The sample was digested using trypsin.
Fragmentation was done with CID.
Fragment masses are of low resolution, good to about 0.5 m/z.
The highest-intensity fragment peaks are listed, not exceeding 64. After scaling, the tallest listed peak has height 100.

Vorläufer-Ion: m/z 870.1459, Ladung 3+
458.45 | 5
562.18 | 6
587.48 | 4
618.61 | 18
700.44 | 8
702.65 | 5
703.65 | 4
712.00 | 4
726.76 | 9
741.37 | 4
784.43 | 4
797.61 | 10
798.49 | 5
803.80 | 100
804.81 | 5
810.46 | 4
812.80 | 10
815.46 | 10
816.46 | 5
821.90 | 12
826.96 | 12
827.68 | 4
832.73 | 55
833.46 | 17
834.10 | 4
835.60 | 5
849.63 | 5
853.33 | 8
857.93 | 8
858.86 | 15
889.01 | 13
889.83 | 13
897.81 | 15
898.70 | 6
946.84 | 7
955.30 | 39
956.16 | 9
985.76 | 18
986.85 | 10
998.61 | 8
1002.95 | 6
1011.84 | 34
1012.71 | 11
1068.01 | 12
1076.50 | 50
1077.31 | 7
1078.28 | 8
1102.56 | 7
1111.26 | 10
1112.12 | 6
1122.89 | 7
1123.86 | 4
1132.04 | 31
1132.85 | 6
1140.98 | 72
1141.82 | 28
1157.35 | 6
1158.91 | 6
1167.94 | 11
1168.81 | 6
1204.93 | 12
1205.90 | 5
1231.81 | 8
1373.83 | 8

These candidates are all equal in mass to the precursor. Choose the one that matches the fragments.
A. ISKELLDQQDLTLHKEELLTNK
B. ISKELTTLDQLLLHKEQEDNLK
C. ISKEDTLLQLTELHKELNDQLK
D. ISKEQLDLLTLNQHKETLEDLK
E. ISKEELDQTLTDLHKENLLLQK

Answer: E
Matched b and y ions per candidate: 9 for A, 8 for B, 7 for C, 11 for D and 23 for E.

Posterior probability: 99%
Peak assignments:
803.80,y20³⁺ or b14-H2O²⁺
1140.98,y19²⁺
832.73,y21³⁺
1076.50,y18²⁺
955.30,y16²⁺
1011.84,y17²⁺
618.61,y10²⁺
985.76,y8
833.46,y14²⁺
897.81,y15²⁺
1204.93,y20²⁺
1167.94,b20²⁺
1111.26,b19²⁺
986.85,y8 M+1
812.80,b14²⁺
815.46,b7
726.76,y12²⁺
700.44,b6
1231.81,b21²⁺
1373.83,b12
458.45,b4
816.46,b7 M+1
587.48,b5